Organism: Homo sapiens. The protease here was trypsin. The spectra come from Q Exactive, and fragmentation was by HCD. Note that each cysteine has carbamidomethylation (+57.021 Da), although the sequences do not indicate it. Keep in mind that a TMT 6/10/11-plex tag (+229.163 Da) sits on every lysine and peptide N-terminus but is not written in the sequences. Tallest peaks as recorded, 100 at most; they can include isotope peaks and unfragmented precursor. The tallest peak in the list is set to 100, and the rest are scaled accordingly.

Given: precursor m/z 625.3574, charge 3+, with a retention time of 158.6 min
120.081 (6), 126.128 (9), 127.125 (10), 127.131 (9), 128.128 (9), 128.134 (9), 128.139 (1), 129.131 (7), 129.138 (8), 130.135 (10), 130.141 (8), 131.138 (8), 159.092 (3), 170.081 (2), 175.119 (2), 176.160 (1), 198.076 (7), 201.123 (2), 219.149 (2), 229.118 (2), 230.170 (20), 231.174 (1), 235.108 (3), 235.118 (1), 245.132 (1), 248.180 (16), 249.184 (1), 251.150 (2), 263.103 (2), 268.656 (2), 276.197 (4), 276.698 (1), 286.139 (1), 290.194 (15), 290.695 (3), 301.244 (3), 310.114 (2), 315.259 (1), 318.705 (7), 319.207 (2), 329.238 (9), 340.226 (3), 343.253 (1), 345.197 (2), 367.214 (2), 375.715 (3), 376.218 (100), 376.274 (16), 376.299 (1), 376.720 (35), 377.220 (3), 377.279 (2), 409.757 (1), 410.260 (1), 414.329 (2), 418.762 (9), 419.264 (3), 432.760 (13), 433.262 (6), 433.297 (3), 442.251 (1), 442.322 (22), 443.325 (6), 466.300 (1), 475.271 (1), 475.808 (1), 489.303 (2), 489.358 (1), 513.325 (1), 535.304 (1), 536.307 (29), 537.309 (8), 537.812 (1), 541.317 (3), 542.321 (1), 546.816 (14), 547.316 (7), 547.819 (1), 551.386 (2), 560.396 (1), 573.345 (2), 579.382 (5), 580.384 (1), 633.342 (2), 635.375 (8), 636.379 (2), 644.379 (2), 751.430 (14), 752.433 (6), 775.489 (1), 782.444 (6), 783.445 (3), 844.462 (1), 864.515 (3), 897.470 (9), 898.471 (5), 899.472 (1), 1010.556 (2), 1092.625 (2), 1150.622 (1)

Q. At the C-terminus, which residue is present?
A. K (lysine).

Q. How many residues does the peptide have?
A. The peptide is 12 residues long.

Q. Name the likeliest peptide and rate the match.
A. VLHGDLIDFVCK
Estimated confidence: 0.99

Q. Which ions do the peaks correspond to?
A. {"120.081": "imm(F)", "126.128": "reporter", "127.125": "reporter", "127.131": "reporter", "128.128": "reporter", "128.134": "reporter", "128.139": "reporter", "129.131": "reporter", "129.138": "reporter", "130.135": "reporter", "130.141": "reporter", "131.138": "reporter", "201.123": "internal-DL-CO", "229.118": "internal-DL", "230.170": "whole tag", "231.174": "whole tag 13C", "235.108": "internal-DF-CO", "251.150": "internal-LH", "263.103": "internal-DF", "268.656": "y2^2", "286.139": "internal-GDL", "290.194": "b3^2", "290.695": "b3^2 13C", "301.244": "a1", "310.114": "internal-HGD", "318.705": "b4^2", "319.207": "b4^2 13C", "329.238": "b1", "367.214": "b5-H2O^2", "376.218": "b5^2", "376.274": "y1", "376.720": "b5^2 13C", "377.220": "b5^2 13C2", "414.329": "a2", "432.760": "b6^2", "433.262": "b6^2 13C", "442.322": "b2", "443.325": "b2 13C", "489.303": "b7^2", "536.307": "y2", "537.309": "y2 13C", "546.816": "b8^2", "547.316": "b8^2 13C", "547.819": "b8^2 13C2", "551.386": "a3", "579.382": "b3", "580.384": "b3 13C", "635.375": "y3", "636.379": "y3 13C", "751.430": "b5", "752.433": "b5 13C", "782.444": "y4", "783.445": "y4 13C", "864.515": "b6", "897.470": "y5", "898.471": "y5 13C", "899.472": "y5 13C2", "1010.556": "y6", "1092.625": "b8"}